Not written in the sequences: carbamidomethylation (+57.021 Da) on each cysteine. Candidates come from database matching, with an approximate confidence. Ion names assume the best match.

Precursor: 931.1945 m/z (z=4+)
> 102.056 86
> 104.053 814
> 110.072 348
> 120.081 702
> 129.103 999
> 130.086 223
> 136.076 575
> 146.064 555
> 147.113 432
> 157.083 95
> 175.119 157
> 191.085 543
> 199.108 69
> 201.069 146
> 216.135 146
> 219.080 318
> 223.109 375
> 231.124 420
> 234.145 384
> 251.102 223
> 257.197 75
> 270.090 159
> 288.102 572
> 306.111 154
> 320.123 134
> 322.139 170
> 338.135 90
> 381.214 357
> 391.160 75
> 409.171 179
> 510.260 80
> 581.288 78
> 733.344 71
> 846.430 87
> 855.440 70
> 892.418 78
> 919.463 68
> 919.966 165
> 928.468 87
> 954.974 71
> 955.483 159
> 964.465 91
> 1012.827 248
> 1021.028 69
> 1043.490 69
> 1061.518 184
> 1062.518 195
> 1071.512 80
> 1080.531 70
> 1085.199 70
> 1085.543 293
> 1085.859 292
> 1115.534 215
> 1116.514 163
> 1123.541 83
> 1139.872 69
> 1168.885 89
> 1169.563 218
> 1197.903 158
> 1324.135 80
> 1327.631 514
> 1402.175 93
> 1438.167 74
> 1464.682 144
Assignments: 147.113: y1; 234.145: y2; 381.214: y3; 510.260: y4; 581.288: y5; 1115.534: y10; 1327.631: y12; 1464.682: y13; 1061.518: y26^3; 1085.199: y27^3; 219.080: b2; 306.111: b3; 1071.512: b27^3; 129.103: y1-18; 130.086: y1-17; 216.135: y2-18; 201.069: b2-18; 288.102: b3-18; 191.085: a2; 223.109: SY-28 internal; 251.102: SY internal; 257.197: KK internal; 320.123: SSY-18 internal; 322.139: SYA internal; 338.135: SSY internal; 409.171: SSYA internal; 102.056: imm. E; 104.053: imm. M; 110.072: imm. H; 120.081: imm. F; 136.076: imm. Y
Peptide call: MSSYAFFVQTCREEHKKKHPDSSVNFAEFSK (90%)
Formula: C165H245N45O50S2
Theoretical neutral mass: 3720.7453 Da
Precursor mass error: +1.0 ppm
Intensity explained: 66%
Bonds covered: 12 of 30
Protein: High mobility group protein B2 (HMGB2, P26583)
Position in protein: 13-43
Species: Homo sapiens
Order not fixed by the main ion series: M1-S2, F6-K18, P20-D21, S22-F26

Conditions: The sample material stems from Homo sapiens. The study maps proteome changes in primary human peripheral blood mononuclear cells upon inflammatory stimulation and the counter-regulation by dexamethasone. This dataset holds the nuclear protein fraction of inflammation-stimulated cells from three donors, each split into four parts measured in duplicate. Conditions of this sample: material: peripheral blood mononuclear cells; treatment: inflammatory stimulation; extract: nuclear proteins; method: Q Exactive LC-MS/MS. Proteins were cut into peptides with trypsin. The data were collected using HCD fragmentation.